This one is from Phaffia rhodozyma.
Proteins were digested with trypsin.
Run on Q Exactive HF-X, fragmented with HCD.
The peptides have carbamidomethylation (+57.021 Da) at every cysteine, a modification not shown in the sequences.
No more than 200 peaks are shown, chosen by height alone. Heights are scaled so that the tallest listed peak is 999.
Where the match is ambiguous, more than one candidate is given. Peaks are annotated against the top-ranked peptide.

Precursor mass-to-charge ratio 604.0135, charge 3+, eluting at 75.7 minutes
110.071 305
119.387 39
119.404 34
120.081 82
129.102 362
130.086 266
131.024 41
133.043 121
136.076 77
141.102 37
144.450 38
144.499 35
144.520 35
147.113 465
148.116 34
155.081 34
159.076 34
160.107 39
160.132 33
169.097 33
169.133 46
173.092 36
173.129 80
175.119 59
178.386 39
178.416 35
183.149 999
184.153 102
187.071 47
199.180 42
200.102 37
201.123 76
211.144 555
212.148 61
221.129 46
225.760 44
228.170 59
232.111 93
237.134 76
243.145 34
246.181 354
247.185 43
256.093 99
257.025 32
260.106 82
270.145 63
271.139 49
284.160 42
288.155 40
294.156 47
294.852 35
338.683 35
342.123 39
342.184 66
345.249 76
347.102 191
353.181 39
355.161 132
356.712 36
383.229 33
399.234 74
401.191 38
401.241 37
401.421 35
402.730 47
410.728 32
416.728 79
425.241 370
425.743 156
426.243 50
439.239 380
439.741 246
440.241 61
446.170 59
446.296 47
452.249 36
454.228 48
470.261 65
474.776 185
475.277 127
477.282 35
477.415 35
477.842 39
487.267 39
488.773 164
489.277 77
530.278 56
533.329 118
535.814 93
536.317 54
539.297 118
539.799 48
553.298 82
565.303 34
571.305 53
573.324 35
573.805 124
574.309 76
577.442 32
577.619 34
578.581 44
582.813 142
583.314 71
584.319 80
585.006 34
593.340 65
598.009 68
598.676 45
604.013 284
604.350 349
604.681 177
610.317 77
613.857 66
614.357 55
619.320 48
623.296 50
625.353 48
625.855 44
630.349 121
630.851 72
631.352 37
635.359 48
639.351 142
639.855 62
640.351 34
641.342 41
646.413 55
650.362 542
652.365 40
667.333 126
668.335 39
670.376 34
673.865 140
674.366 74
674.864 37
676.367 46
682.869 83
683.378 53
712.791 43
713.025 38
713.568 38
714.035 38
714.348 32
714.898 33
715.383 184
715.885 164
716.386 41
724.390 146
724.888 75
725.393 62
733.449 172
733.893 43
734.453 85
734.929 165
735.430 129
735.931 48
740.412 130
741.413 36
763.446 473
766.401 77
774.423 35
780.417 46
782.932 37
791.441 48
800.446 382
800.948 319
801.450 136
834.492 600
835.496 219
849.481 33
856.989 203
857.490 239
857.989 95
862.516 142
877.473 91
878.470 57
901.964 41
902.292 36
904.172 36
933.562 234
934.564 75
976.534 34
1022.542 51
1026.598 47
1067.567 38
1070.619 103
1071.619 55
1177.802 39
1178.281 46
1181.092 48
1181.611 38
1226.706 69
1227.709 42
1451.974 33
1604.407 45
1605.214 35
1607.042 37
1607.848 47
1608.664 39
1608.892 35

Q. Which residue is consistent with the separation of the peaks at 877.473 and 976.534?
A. Measured gap 99.061 versus residue mass 99.068: a match to valine (V).

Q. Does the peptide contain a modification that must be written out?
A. Yes. Present: a diglycine remnant of ubiquitin on K4.

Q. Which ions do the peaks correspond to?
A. y1 (147.113); y2 (246.181); y3 (345.249); y3++ (173.129); y4 (446.296); y5 (533.329); y6 (646.413); y7 (733.449); y8 (834.492); y9 (933.562); y10 (1070.619); y10++ (535.814); y12 (1226.706); y12++ (613.857); y13++ (734.929); y14++ (800.446); y15++ (856.989); b2 (211.144); b3 (342.184); b4 (584.319); b5 (641.342); b6 (740.412); b7 (877.473); b7++ (439.239); b8 (976.534); b8++ (488.773); b9++ (539.297); b10++ (582.813); b11++ (639.351); b12++ (682.869); b14++ (782.932); y1-H2O (129.102); y1-NH3 (130.086); y2-H2O (228.170); y14-H2O++ (791.441); b10-H2O++ (573.805); b11-H2O++ (630.349); b12-H2O++ (673.865); b13-H2O++ (724.390); a2 (183.149); a7 (849.481); precursor-H2O+++ (598.009); precursor+++ (604.013); VT internal (201.123); VH internal (237.134); VTS-H2O internal (270.145); VTS internal (288.155); GVH internal (294.156); K(+114.04)GV internal (399.234); VTSI internal (401.241); LMK(+114.04) internal (487.267); MK(+114.04)GV internal (530.278); H immonium (110.071); y1 13C (148.116); a2 13C (184.153); b2 13C (212.148); y2 13C (247.185); b7++ 13C (439.741); b7++ 13C2 (440.241); b8++ 13C (489.277); y10++ 13C (536.317); b9++ 13C (539.799); b10-H2O++ 13C (574.309); b10++ 13C (583.314); precursor+++ 13C (604.350); precursor+++ 13C2 (604.681); y12++ 13C (614.357); b11-H2O++ 13C (630.851); b11-H2O++ 13C2 (631.352); b11++ 13C (639.855); b11++ 13C2 (640.351); b12-H2O++ 13C (674.366); b12-H2O++ 13C2 (674.864); b13-H2O++ 13C (724.888); b13-H2O++ 13C2 (725.393); y7 13C (734.453); y13++ 13C (735.430); y13++ 13C2 (735.931); b6 13C (741.413); y14++ 13C (800.948); y14++ 13C2 (801.450); y8 13C (835.496); y15++ 13C (857.490); y15++ 13C2 (857.989); b7 13C (878.470); y9 13C (934.564); y10 13C (1071.619); y12 13C (1227.709)

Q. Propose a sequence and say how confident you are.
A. PLMK(+114.04)GVHVTSISTVVK
How sure: almost certain, 99%

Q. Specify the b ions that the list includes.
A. b2, b3, b4, b5, b6, b7, b8, b9, b10, b11, b12 and b14.

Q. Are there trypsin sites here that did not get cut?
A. Missed cleavages: none.

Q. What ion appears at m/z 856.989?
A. You are looking at y15++ at m/z 856.989, which corresponds to the last 15 residues (LMKGVHVTSISTVVK), charge 2+.

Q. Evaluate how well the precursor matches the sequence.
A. m/z calculated: 604.0134. Resulting error: +0.2 ppm.